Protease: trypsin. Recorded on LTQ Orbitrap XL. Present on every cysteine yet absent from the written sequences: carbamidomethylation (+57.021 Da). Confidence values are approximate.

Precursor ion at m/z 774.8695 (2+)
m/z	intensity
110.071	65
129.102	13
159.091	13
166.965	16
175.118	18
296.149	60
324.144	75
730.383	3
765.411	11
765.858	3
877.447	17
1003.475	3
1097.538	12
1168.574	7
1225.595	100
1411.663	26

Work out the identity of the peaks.
110.071 = immonium H; 159.091 = immonium W; 175.118 = y1; 296.149 = a2; 324.144 = b2; 730.383 = y7; 765.858 = precursor-H2O^2; 877.447 = y8; 1003.475 = b9; 1097.538 = y10; 1168.574 = y11; 1225.595 = y12; 1411.663 = y13

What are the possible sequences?
HWGAGYFAINEAGR
How sure: almost certain
Not ruled out: none